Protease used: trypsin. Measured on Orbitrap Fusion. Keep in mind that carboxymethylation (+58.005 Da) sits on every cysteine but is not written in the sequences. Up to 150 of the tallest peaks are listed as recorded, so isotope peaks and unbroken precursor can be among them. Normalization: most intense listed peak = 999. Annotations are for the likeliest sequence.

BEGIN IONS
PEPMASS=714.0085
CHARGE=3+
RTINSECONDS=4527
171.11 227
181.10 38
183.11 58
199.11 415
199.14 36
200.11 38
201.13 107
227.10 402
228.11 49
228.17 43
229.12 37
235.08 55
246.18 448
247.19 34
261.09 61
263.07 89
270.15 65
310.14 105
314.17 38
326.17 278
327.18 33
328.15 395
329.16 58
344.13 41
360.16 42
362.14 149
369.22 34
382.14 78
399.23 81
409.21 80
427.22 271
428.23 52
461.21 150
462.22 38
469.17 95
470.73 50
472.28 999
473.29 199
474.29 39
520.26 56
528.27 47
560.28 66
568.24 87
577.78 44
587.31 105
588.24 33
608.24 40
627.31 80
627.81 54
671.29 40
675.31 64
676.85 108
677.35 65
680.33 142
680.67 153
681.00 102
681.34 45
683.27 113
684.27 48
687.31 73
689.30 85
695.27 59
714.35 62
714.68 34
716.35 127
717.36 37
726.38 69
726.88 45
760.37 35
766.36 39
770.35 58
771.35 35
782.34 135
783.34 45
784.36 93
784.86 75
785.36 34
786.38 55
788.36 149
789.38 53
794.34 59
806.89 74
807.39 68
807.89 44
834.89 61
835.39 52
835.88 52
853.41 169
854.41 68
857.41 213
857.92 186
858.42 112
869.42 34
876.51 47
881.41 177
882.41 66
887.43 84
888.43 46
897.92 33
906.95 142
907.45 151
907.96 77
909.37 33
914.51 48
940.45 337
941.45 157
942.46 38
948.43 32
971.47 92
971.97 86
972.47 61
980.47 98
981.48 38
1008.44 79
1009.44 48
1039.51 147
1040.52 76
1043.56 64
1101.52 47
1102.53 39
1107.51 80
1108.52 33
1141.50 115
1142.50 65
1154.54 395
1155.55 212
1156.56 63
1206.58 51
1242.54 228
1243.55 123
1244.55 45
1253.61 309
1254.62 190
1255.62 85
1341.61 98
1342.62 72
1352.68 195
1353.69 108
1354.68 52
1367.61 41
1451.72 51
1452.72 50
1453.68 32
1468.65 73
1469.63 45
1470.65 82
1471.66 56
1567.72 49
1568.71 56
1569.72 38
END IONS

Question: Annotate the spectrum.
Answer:
- 171.11: a(2)+
- 181.10: b(2)-H2O+
- 183.11: VT-H2O internal
- 199.11: b(2)+
- 199.14: VV internal
- 200.11: b(2)+ 13C
- 201.13: VT internal
- 227.10: PE internal
- 228.11: PE internal 13C
- 228.17: y(2)-H2O+
- 229.12: EV internal
- 235.08: TC-CO internal
- 246.18: y(2)+
- 247.19: y(2)+ 13C
- 261.09: CV internal
- 263.07: TC internal
- 310.14: b(3)-H2O+
- 314.17: VVD internal
- 326.17: PEV internal
- 327.18: PEV internal 13C
- 328.15: b(3)+
- 329.16: b(3)+ 13C
- 344.13: VTC-H2O internal
- 360.16: CVV internal
- 362.14: VTC internal
- 382.14: HED internal
- 399.23: a(4)+
- 409.21: b(4)-H2O+
- 427.22: b(4)+
- 428.23: b(4)+ 13C
- 461.21: VTCV internal
- 462.22: VTCV internal 13C
- 469.17: SHED internal
- 470.73: y(8)++
- 472.28: y(4)+
- 473.29: y(4)+ 13C
- 474.29: y(4)+ 13C2
- 520.26: y(9)++
- 528.27: b(5)+
- 577.78: y(10)++
- 587.31: y(5)+
- 588.24: PEVTC internal
- 627.31: y(11)++
- 627.81: y(11)++ 13C
- 676.85: y(12)++
- 677.35: y(12)++ 13C
- 680.33: y(18)+++
- 680.67: y(18)+++ 13C
- 681.00: y(18)+++ 13C2
- 681.34: y(18)+++ 13C3
- 687.31: PEVTCV internal
- 716.35: y(6)+
- 717.36: y(6)+ 13C
- 726.38: y(13)++
- 726.88: y(13)++ 13C
- 760.37: a(7)+
- 770.35: b(7)-H2O+
- 771.35: b(7)-H2O+ 13C
- 788.36: b(7)+
- 806.89: y(14)++
- 807.39: y(14)++ 13C
- 807.89: y(14)++ 13C2
- 834.89: b(15)++
- 835.39: b(15)++ 13C
- 853.41: y(7)+
- 854.41: y(7)+ 13C
- 857.41: y(15)++
- 857.92: y(15)++ 13C
- 858.42: y(15)++ 13C2
- 869.42: b(8)-H2O+
- 887.43: b(8)+
- 888.43: b(8)+ 13C
- 906.95: y(16)++
- 907.45: y(16)++ 13C
- 907.96: y(16)++ 13C2
- 940.45: y(8)+
- 941.45: y(8)+ 13C
- 942.46: y(8)+ 13C2
- 971.47: y(17)++
- 971.97: y(17)++ 13C
- 972.47: y(17)++ 13C2
- 1039.51: y(9)+
- 1040.52: y(9)+ 13C
- 1101.52: b(10)+
- 1154.54: y(10)+
- 1155.55: y(10)+ 13C
- 1253.61: y(11)+
- 1254.62: y(11)+ 13C
- 1255.62: y(11)+ 13C2
- 1352.68: y(12)+
- 1353.69: y(12)+ 13C

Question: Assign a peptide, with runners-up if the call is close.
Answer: TPEVTCVVVDVSHEDPEVK
Estimated probability: 0.99
Other possibilities: none found